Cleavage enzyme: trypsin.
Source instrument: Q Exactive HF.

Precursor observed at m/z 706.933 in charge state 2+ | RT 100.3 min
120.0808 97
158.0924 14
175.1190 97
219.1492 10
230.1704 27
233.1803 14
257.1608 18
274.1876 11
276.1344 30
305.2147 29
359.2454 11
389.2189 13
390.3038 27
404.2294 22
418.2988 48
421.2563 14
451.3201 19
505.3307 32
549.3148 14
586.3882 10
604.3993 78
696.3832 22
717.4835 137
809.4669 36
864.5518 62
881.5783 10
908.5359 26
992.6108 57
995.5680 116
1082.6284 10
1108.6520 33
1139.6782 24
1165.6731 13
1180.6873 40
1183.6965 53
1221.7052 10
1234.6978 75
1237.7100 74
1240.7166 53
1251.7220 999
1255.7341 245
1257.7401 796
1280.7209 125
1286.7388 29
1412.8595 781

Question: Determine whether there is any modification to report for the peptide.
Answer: Yes, this peptide has a TMTpro tag on the N-terminus.

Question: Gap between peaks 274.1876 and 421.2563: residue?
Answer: That is a gap of 147.0687, so it matches phenylalanine (F) (residue mass 147.0684).

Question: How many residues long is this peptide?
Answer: 9 residues in total.

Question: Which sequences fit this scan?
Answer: [+304.2071]-LSVLFQFVR
Reliability: very high, 99%

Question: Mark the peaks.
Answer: precursor (1412.86), b4 (717.48), y8 (995.57), Imm-F (120.08), y1 (175.12), b3 (604.40), b5 (864.55), b6 (992.61), b1 (418.30), y6 (809.47), b2 (505.33), cleaved tag (305.21), a1 (390.30), y7 (908.54), b7 (1139.68), y3-NH3 (404.23), y5 (696.38), y2-NH3 (257.16), y3 (421.26), y1-NH3 (158.09), y4 (549.31), int LFQ (389.22), y2 (274.19), b3-H2O (586.39)

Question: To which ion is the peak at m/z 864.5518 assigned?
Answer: It is b5 at m/z 864.5518: the first 5 residues (LSVLF), charge 1+.

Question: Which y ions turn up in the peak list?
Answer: y1, y2, y3, y4, y5, y6, y7 and y8.

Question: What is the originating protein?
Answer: UBX domain protein 6 (Ubxn6, A0A0G2K012), residues 441 to 449.

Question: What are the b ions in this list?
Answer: b1, b2, b3, b4, b5, b6 and b7.